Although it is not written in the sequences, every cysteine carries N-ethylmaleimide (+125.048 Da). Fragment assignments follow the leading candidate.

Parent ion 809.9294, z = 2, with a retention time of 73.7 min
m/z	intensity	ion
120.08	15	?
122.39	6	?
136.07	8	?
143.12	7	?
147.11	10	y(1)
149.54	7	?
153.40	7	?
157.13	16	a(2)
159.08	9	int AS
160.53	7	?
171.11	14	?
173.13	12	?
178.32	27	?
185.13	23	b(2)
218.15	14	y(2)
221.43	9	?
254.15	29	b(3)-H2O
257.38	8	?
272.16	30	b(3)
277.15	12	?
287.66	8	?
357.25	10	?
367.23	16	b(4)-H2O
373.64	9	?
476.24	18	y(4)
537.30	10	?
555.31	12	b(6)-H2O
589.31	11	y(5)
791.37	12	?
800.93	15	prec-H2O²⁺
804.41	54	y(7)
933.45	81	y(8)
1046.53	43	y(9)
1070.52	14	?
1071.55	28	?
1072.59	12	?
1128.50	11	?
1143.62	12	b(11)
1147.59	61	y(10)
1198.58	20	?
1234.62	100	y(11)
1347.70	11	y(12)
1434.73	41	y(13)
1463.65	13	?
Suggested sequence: IASLSTLESQLEEAK
Estimated probability: 99%
Mods: none
Formula: C69H119N17O27
Monoisotopic mass: 1617.8461 Da
Precursor error: -1.2 ppm
Bond coverage: 11 of 14
Neutral mass: 1617.844 Da
Residues the ladder does not order: I1-A2, S9-Q10

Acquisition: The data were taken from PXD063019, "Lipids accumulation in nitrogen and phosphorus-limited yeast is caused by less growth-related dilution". Organisms in this study: Yarrowia lipolytica and Rhodotorula toruloides. Experimental condition: strain: IFO0880; material: cells; method: label-free data-dependent acquisition, Orbitrap Fusion Lumos. The proteins had been digested by trypsin. Fragmentation method: HCD.